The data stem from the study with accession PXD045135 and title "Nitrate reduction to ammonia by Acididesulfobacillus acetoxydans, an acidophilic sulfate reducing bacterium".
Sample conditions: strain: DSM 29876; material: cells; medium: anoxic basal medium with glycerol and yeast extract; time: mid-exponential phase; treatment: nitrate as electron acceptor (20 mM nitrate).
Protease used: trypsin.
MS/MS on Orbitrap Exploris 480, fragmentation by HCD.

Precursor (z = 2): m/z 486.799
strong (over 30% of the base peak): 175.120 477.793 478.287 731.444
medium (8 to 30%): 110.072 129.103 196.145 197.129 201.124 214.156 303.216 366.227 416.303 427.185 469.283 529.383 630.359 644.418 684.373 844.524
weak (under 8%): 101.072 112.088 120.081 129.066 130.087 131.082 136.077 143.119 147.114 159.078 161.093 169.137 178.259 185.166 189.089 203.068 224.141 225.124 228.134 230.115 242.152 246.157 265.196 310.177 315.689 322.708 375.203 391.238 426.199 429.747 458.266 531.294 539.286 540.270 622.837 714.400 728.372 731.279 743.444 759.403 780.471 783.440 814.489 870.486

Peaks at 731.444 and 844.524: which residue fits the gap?
Gap: 113.080 | Match: leucine or isoleucine (L/I) | Residue mass: 113.084

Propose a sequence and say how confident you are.
QLSDLIKR - 99%

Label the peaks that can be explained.
101.072,a1
112.088,imm R-NH3
175.120,y1
201.124,internal-LS
203.068,internal-SD
214.156,a2
224.141,b2-H2O
225.124,b2-NH3
242.152,b2
265.196,y4(2+)
303.216,y2
322.708,y5(2+)
366.227,y6(2+)
416.303,y3
426.199,b4-H2O
427.185,b4-NH3
477.793,parent-H2O(2+)
478.287,parent-NH3(2+)
529.383,y4
539.286,b5-H2O
540.270,b5-NH3
644.418,y5
731.444,y6
780.471,b7-H2O
844.524,y7
Probable co-eluting peptide: SAALVDIQR (2+), giving b2 159.078, b3 230.115, y4 531.294, y5 630.359, y6 743.444